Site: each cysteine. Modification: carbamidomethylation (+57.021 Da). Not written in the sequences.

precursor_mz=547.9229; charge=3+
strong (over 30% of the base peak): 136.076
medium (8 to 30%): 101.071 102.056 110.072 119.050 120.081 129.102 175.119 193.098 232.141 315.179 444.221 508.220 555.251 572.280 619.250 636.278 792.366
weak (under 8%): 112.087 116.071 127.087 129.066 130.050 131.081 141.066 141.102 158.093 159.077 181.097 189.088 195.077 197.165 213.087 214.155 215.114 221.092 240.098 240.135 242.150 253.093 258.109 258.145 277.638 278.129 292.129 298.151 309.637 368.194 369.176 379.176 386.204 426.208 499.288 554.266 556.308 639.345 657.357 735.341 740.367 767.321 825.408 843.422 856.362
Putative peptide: KEQLGTEGYQEM[Oxidation]GR 99%
PTMs: oxidation on M12; Calculated monoisotopic mass: 1640.7464 Da; Precursor mass error: +0.3 ppm; Bond coverage: 12 of 13; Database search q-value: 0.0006; Residues the ladder does not order: K1-E2
Assignments: {"Y immonium": 136.076, "y5-CH4SO": 572.280, "y4-CH4SO": 444.221, "E immonium": 102.056, "y4": 508.220, "internal GY-CO": 193.098, "y5": 636.278, "y2": 232.141, "Q immonium": 101.071, "y1": 175.119, "y3-CH4SO": 315.179, "y5-NH3": 619.250, "y7-CH4SO": 792.366, "b8": 843.422, "b3": 386.204, "b6-H2O": 639.345, "internal GT-H2O": 141.066, "y3": 379.176, "y1-NH3": 158.093, "b2-H2O": 240.135, "y7": 856.362, "internal EQ": 258.109, "b6": 657.357, "y6-CH4SO": 735.341, "b3-NH3": 369.176, "internal GT": 159.077, "b4": 499.288, "b5": 556.308, "internal QL": 242.150, "y5-H2O^2": 309.637, "b8-H2O": 825.408, "b2": 258.145, "internal EQ-H2O": 240.098, "y2-NH3": 215.114, "b3-H2O": 368.194, "R-NH3 immonium": 112.087, "internal YQ": 292.129, "internal QL-CO": 214.155, "internal GT-CO": 131.081, "internal GY": 221.092}

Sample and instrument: The proteins underwent trypsin digestion.